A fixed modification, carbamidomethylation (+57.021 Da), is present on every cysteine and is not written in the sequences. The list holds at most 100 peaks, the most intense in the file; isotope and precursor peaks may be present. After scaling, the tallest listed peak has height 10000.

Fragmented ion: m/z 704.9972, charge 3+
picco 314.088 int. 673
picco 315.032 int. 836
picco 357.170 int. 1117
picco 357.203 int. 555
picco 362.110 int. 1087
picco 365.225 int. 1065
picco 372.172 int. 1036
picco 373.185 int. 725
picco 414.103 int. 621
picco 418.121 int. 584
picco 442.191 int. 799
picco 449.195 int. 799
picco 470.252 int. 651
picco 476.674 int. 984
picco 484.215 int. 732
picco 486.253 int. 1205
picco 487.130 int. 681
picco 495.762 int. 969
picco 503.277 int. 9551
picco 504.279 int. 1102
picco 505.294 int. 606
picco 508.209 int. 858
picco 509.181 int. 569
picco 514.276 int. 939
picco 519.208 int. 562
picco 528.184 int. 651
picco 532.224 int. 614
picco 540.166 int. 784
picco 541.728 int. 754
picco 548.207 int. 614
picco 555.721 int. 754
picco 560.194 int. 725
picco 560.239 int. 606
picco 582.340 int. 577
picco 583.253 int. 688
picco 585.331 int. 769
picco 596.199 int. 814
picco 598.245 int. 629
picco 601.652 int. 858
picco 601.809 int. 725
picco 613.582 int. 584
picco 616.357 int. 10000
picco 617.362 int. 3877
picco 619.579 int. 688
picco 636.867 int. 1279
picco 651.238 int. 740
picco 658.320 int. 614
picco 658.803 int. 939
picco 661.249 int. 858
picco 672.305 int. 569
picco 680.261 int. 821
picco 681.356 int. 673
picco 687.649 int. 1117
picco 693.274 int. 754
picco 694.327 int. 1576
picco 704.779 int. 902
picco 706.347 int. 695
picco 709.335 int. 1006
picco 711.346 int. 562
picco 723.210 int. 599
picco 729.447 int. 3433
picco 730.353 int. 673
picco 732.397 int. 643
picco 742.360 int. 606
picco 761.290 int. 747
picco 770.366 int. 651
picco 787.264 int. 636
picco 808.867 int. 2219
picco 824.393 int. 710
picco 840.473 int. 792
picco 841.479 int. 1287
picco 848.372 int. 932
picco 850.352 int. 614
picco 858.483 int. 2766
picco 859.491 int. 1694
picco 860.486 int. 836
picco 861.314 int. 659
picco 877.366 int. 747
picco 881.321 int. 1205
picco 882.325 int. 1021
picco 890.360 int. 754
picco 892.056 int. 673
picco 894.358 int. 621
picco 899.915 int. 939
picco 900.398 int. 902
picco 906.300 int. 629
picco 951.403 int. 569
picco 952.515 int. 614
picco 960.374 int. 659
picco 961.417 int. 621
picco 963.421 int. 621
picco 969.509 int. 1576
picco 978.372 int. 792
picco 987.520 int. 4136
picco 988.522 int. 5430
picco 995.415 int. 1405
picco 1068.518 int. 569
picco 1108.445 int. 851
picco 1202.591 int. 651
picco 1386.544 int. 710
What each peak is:
* 503.277 = y4
* 616.357 = y5 +I
* 729.447 = y6 +I
* 365.225 = y6++
* 858.483 = y7 +E
* 987.520 = y8 +E
* 899.915 = y15++
* 894.358 = b8
* 995.415 = b9 +T
* 357.203 = y3-NH3
* 486.253 = y4-NH3
* 840.473 = y7-H2O
* 969.509 = y8-H2O
* 1202.591 = y10-NH3
* 658.320 = y11-H2O++
* 694.327 = y12-NH3++
* 1108.445 = b10-H2O
* 357.170 = int IEN
* 362.110 = int NSC
* 372.172 = int EEI
* 470.252 = int IIEN
* 504.279 = y4 iso1
* 617.362 = y5 iso1
* 859.491 = y7 iso1
Best hit: INSCFSANTMEEIIENLK
How sure: good, 90%
Modified residues: only the fixed ones
Precursor error: -8.0 ppm
Bond coverage: 8 of 17
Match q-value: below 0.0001
Observed mass: 2111.970 Da

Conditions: Recorded for this sample: organism: Macaca fascicularis; material: sperm. The peptides come from proteins digested with trypsin. MS used: timsTOF Pro.